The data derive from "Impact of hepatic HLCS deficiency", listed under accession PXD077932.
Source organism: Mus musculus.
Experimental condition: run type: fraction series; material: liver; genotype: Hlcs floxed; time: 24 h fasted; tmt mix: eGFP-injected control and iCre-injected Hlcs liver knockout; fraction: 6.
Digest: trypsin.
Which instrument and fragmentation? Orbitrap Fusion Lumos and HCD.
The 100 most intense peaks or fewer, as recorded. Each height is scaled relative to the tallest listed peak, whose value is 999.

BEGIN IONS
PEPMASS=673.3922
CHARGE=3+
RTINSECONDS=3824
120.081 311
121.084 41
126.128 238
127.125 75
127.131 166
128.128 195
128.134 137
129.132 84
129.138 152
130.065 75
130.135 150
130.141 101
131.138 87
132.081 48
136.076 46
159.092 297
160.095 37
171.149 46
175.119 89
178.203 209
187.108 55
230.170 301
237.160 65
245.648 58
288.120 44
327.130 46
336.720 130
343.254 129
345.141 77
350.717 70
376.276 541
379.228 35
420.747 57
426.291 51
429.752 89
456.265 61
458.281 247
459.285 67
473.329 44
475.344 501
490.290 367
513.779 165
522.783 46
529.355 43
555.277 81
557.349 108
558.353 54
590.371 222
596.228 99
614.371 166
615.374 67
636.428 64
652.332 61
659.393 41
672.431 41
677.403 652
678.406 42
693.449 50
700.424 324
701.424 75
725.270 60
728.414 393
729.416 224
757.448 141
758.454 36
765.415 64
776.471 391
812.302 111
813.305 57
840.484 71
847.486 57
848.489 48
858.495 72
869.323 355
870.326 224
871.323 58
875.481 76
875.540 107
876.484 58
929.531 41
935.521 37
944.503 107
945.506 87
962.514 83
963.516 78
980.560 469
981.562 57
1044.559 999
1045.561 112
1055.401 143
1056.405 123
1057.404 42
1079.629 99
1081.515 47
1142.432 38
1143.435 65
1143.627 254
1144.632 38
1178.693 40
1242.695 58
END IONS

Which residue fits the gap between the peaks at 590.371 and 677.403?
Observed 87.032, residue mass 87.032, matched to serine (S).

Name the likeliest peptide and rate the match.
1) (+229.16)-LM(+15.99)PLGTADVVVSDVK(+229.16) | firm, 99%

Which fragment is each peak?
reporter (126.128); reporter (127.125); reporter (127.131); reporter (128.128); reporter (128.134); reporter (129.132); reporter (129.138); reporter (130.135); reporter (130.141); reporter (131.138); int(VS) (187.108); intact tag (230.170); int(TAD) (288.120); b1 (343.254); int(GTAD) (345.141); y1 (376.276); b2-CH4SO (426.291); y2 (475.344); b2 (490.290); int(PLGTAD) (555.277); y3 (590.371); b4-CH4SO (636.428); y4-H2O (659.393); a4 (672.431); y4 (677.403); y4 13C (678.406); b5-CH4SO (693.449); b4 (700.424); b4 13C (701.424); b5 (757.448); b5 13C (758.454); y5 (776.471); b6-H2O (840.484); b6 (858.495); y6 (875.540); b7 (929.531); b8-CH4SO (980.560); b8-CH4SO 13C (981.562); b8 (1044.559); b8 13C (1045.561); b9-CH4SO (1079.629); b9 (1143.627); b9 13C (1144.632); b10-CH4SO (1178.693); b10 (1242.695)
Further peaks fit a co-eluting peptide: (+229.16)-LDVGNFSWGSEC(+57.02)C(+57.02)TR (3+), giving y1 (175.119); b2 (458.281); b3 (557.349); y4 (596.228); b4 (614.371); y5 (725.270); b5 (728.414); y6 (812.302); y7 (869.323); b6 (875.481); b7 (962.514); y8 (1055.401); y9 (1142.432)